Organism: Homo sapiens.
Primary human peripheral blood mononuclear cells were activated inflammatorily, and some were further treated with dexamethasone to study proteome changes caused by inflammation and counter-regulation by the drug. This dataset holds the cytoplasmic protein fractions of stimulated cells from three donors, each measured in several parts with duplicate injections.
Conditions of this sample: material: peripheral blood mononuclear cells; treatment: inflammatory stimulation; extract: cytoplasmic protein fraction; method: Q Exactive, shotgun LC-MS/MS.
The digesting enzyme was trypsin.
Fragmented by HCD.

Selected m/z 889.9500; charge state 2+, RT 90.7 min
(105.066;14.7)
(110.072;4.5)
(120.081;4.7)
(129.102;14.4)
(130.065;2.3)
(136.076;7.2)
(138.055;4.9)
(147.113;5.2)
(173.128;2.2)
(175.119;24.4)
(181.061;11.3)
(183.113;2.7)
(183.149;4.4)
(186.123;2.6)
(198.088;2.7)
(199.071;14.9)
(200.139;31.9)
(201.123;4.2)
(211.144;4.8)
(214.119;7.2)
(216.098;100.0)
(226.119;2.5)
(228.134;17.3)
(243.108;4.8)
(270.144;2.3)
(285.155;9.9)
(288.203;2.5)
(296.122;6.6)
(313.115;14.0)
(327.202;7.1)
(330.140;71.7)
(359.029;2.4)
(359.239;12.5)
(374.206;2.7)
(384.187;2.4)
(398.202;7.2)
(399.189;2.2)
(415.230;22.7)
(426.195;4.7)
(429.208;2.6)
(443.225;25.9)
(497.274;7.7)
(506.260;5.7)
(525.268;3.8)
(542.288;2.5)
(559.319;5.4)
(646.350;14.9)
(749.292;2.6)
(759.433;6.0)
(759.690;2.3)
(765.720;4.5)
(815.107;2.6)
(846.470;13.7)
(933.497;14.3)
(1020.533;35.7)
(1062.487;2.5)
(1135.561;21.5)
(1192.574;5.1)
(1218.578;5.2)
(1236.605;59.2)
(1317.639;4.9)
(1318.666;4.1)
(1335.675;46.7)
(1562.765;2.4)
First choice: SQNIVTDSSSLSAEAIR at M+1 (good, 90%)
Molecular formula: C72H124N22O30
Share of listed intensity explained: 77%
Cleavages seen: 14 of 16
Source protein: Spectrin beta chain, non-erythrocytic 1 (SPTBN1, Q01082)
Taxon: Homo sapiens
Neutral mass: 1777.885 Da (M+1 peak)
Residues whose order the peaks leave open: S1-Q2, A13-E14
Fragment assignments:
internal VT-CO 173.128
y1 175.119
internal VT-H2O 183.113
b2-H2O 198.088
b2-NH3 199.071
internal NI-CO 200.139
internal VT 201.123
b2 216.098
internal NI 228.134
internal QN 243.108
y2 288.203
b3-NH3 313.115
internal NIV 327.202
b3 330.140
y3 359.239
a4 415.230
b4-NH3 426.195
b4 443.225
b5-NH3 525.268
b5 542.288
y5 559.319
y6 646.350
y7 759.433
y8 846.470
y9 933.497
y10 1020.533
y11 1135.561
y12 1236.605
y13 1335.675